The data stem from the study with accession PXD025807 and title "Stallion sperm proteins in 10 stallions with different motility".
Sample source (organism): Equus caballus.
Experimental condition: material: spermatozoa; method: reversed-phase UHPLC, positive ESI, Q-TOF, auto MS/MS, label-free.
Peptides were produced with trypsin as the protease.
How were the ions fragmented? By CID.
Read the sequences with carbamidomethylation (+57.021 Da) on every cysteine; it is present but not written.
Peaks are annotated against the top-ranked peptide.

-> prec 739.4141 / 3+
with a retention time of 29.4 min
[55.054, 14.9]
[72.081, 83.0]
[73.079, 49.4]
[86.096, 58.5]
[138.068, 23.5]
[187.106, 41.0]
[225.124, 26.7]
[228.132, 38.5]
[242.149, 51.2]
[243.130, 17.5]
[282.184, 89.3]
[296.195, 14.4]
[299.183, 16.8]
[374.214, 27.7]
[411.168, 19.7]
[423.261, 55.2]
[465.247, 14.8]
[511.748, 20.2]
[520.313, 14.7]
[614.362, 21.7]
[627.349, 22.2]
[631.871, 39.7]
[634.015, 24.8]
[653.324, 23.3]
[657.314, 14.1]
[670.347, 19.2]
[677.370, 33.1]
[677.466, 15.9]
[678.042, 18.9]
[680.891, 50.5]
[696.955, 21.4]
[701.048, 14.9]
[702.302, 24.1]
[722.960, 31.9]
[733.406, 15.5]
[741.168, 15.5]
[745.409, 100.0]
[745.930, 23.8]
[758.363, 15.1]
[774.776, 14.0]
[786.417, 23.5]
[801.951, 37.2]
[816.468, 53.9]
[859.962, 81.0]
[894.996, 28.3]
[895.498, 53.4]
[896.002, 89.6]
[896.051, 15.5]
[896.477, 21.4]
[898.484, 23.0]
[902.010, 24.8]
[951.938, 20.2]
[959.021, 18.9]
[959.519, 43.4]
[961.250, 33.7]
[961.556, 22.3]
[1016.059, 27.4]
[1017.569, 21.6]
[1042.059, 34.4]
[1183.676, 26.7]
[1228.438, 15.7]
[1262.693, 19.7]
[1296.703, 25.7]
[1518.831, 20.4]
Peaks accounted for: 423.261 -> y3; 680.891 -> y12++; 745.409 -> y13++; 801.951 -> y14++; 894.996 -> y16++; 959.021 -> y17++; 677.370 -> y18+++; 187.106 -> b2; 282.184 -> b3-H2O; 733.406 -> precursor-H2O+++; 72.081 -> Imm-V; 86.096 -> Imm-L/I; 895.498 -> y16++ isotope; 896.002 -> y16++ 2nd isotope
Suggested sequence: VSLQADIEVTSILHISSIYK (prob. 90%)
Modifications: none; Theoretical neutral mass: 2215.2100 Da; Mass error: +4.7 ppm; Backbone bonds with an ion: 7 of 19; Observed mass: 2215.220 Da; Residues the ladder does not order: V1-S2, A5-D6, V9-S17, I18-K20